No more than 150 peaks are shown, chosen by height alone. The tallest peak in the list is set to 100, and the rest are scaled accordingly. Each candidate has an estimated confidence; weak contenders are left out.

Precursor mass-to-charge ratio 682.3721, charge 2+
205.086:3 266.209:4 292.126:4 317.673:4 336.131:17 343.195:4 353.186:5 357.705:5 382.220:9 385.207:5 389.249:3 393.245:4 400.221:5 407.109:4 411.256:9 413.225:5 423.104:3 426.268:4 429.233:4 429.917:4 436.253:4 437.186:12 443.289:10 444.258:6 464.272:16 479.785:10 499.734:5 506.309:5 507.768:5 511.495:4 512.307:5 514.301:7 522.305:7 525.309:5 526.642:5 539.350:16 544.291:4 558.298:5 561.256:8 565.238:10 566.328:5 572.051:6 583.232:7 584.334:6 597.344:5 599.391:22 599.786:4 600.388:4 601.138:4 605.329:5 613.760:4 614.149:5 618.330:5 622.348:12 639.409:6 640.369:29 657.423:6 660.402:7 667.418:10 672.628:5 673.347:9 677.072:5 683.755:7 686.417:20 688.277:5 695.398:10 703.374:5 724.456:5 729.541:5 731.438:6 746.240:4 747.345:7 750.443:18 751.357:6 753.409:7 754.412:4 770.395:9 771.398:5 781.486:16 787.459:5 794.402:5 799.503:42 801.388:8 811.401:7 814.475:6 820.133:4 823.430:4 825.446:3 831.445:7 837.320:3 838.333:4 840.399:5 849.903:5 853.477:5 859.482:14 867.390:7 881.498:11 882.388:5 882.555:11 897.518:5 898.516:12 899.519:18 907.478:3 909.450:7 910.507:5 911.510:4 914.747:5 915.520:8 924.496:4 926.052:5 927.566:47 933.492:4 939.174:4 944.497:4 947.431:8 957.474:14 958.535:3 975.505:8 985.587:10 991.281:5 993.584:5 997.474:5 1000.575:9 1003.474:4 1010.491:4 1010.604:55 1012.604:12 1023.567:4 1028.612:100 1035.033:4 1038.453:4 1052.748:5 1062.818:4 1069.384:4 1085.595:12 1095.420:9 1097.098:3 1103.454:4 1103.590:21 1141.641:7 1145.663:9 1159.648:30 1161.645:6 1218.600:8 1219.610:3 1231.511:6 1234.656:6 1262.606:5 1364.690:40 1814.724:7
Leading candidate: IFKPISIQTMW 99%
PTMs: none
Elemental formula: C66H102N14O15S
Theoretical neutral mass: 1362.7370 Da
Precursor mass error: -5.4 ppm
Explained intensity: 39%
Bonds covered: 8 of 10
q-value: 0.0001
Protein: Protein phosphatase Slingshot homolog 3 (SSH3, Q8TE77)
Residues: 191-201
Organism: Homo sapiens
Measured neutral mass: 1362.730 Da
Fragment annotation:
  336.131 y2
  437.186 y3
  565.238 y4
  975.505 y8
  1103.590 y9
  389.249 b3
  599.391 b5
  686.417 b6
  799.503 b7
  927.566 b8
  464.272 b8++
  1028.612 b9
  1159.648 b10
  747.345 y6-H2O
  957.474 y8-H2O
  1085.595 y9-H2O
  781.486 b7-H2O
  1010.604 b9-H2O
  506.309 b9-NH3++
  1141.641 b10-H2O
  343.195 int. IQT
  411.256 int. PISI
  426.268 int. KPIS
  640.369 int. PISIQT
  600.388 b5 iso1

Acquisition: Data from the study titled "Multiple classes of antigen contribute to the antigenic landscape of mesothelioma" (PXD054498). Organism(s): Homo sapiens. Conditions of this sample: material: pleural effusion cells; clinical group: epithelioid malignant pleural mesothelioma; extract: HLA class I peptides (W6/32 immunoprecipitation). Which protease was used? None; the peptides were measured undigested. The instrument in this experiment was Bruker Daltonics timsTOF series.